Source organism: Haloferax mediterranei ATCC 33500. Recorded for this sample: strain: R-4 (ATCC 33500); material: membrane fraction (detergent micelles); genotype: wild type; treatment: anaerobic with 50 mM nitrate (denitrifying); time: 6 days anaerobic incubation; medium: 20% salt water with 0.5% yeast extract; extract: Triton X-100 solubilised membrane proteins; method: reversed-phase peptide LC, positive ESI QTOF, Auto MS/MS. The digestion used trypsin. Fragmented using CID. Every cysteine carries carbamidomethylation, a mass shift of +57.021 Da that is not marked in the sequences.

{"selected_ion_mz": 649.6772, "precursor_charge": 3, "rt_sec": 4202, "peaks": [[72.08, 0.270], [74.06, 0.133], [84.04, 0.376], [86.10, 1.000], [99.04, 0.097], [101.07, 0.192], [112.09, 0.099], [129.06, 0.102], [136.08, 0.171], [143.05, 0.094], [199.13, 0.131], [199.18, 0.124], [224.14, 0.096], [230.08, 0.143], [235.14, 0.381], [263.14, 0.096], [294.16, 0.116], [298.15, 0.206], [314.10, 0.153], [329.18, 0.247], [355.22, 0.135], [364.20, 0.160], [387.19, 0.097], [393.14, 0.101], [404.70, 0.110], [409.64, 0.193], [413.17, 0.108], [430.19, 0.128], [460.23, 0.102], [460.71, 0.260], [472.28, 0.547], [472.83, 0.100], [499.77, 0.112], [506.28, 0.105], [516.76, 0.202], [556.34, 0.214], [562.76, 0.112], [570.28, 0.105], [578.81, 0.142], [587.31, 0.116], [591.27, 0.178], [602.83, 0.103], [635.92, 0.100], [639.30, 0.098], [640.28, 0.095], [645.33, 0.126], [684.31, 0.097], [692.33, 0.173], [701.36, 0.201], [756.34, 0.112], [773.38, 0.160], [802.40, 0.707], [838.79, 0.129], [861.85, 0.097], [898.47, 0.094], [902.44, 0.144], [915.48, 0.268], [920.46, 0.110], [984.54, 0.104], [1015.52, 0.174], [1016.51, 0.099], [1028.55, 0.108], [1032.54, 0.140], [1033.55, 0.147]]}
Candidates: {"VYDNVTVQIITNDPTVR": 0.99}
Modifications: none
Mass error: -0.6 ppm
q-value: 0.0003
Protein's organism: Haloferax mediterranei
Neutral mass: 1946.010 Da
Order taken from the database: V1-Y2, D3-V5, P14-R17
Matched peaks: 86.10 [imm L/I] | 802.40 [y7] | 472.28 [y4] | 235.14 [a2] | 84.04 [imm Q-NH3] | 72.08 [imm V] | 915.48 [y8] | 329.18 [int. TVQ] | 701.36 [y6] | 101.07 [imm Q] | 591.27 [b5] | 1015.52 [b9-NH3] | 692.33 [b6] | 136.08 [imm Y] | 773.38 [b7-H2O] | 902.44 [b8-NH3] | 578.81 [y10 2+] | 1032.54 [b9] | 74.06 [imm T] | 430.19 [int. DNVT] | 587.31 [y5] | 294.16 [y5 2+] | 1028.55 [y9] | 506.28 [y9-NH3 2+] | 393.14 [int. YDN] | 112.09 [imm R-NH3] | 263.14 [b2] | 898.47 [y8-NH3]